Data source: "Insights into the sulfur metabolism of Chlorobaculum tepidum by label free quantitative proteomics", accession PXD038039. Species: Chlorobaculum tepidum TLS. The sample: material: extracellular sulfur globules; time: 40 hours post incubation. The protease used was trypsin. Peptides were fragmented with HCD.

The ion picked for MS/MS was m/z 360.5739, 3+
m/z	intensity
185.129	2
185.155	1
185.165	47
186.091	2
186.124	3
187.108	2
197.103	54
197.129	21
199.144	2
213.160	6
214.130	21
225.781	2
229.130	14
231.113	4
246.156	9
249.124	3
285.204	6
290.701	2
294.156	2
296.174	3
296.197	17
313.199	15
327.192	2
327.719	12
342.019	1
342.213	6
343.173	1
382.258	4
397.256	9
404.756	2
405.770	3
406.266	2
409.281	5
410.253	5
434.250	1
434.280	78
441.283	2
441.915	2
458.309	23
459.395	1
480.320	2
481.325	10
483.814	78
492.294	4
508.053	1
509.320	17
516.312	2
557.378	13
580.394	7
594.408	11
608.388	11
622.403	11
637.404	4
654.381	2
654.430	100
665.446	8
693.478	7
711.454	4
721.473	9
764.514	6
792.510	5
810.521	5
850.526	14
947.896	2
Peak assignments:
246.156  y2
458.309  y4
557.378  y5
654.430  y6
327.719  y6(2+)
405.770  y7(2+)
434.280  y8(2+)
483.814  y9(2+)
213.160  b2
622.403  b6
721.473  b7
229.130  y2-17
342.213  y3-17
441.283  y4-17
637.404  y6-17
397.256  y7-17(2+)
850.526  y8-17
185.165  a2
594.408  a6
693.478  a7
185.129  internal LA
197.129  internal PV
199.144  internal VV
214.130  internal GR
296.197  internal PVV
313.199  internal VGR
409.281  internal PVVL
410.253  internal VGRP
480.320  internal PVVLA
Suggested sequence: LVGRPVVLAR
Certainty: confident, 99%
Elemental formula: C49H90N16O11
Calculated mass: 1078.6975 Da
Intensity explained: 75%
Bonds covered: 8 of 9
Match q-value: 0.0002
Protein: Glycosyl transferase (CT0224, Q8KFU7)
Protein's organism: Chlorobaculum tepidum
Neutral mass: 1078.700 Da
Stretches of unproven order: A9-R10